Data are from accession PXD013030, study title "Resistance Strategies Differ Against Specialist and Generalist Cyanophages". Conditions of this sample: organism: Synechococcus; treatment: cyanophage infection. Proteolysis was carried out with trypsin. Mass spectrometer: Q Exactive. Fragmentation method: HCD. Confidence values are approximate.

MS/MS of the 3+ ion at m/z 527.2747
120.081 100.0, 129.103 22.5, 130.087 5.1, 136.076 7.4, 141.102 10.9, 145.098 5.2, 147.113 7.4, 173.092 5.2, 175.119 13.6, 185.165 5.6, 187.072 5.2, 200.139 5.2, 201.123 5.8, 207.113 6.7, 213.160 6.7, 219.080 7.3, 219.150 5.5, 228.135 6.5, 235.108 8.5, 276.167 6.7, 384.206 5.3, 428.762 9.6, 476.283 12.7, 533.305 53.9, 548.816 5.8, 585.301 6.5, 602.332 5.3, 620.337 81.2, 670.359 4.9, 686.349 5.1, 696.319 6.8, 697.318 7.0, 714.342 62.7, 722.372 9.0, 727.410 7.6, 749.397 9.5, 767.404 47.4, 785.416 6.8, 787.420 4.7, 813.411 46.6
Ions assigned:
* 175.12 = y1 +R
* 276.17 = y2 +T
* 476.28 = y4 +SI
* 533.31 = y5 +G
* 620.34 = y6 +S
* 767.40 = y7 +F
* 384.21 = y7^2+
* 585.30 = b5
* 714.34 = b6 +E
* 813.41 = b7 +V
* 602.33 = y6-H2O
* 749.40 = y7-H2O
* 697.32 = b6-NH3
* 686.35 = a6
* 785.42 = a7
* 187.07 = internal-GE
* 201.12 = internal-SI
* 207.11 = internal-FS-CO
* 235.11 = internal-FS
* 120.08 = imm(F)
Ranked matches:
1. KVNE(+57.02)GEVFSGSITR (confidence 35%)
2. KVNEGE(+57.02)VFSGSITR (confidence 5%)
Positional isomers that this scan does not fully resolve.
Observed mass: 1578.802 Da